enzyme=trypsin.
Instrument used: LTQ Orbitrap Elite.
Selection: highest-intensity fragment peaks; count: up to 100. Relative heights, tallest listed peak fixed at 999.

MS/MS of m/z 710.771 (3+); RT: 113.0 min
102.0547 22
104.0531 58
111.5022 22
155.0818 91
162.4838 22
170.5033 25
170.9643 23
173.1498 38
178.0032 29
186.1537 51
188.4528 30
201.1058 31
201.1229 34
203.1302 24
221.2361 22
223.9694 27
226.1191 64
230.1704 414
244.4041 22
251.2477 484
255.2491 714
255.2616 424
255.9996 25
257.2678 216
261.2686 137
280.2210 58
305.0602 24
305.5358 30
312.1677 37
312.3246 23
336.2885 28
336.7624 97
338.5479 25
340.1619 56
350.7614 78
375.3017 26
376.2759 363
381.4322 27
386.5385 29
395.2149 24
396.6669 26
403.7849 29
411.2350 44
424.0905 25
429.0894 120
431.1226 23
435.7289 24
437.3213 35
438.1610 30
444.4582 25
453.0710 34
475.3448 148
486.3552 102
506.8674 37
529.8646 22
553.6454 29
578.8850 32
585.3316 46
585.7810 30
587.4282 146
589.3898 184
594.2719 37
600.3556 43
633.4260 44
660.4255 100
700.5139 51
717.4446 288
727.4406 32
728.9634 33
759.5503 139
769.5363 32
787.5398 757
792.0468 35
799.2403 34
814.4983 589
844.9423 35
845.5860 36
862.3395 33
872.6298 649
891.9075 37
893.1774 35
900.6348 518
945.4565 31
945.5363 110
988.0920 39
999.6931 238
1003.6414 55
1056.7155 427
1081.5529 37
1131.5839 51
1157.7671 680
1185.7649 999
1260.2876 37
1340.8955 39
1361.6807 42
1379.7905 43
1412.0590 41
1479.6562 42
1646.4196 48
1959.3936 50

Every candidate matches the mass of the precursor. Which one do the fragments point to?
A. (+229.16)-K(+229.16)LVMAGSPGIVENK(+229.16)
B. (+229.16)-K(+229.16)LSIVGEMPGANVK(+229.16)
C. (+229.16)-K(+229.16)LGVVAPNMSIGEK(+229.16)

B
The matched b and y ions number 4 for A, 16 for B and 4 for C.

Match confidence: high
Matched peaks: [(102.0547, "E immonium"), (104.0531, "M immonium"), (155.0818, "int(PG)"), (201.1229, "int(LS)"), (226.1191, "int(PGA)"), (230.1704, "intact tag"), (340.1619, "int(PGAN)"), (350.7614, "b2^2"), (376.2759, "y1"), (475.3448, "y2"), (587.4282, "b1"), (589.3898, "y3"), (660.4255, "y4"), (700.5139, "b2"), (717.4446, "y5"), (727.4406, "b10-17^2"), (759.5503, "a3"), (769.5363, "b3-18"), (787.5398, "b3"), (814.4983, "y6"), (872.6298, "a4"), (900.6348, "b4"), (945.5363, "y7"), (999.6931, "b5"), (1056.7155, "b6"), (1131.5839, "y9"), (1157.7671, "a7"), (1185.7649, "b7")]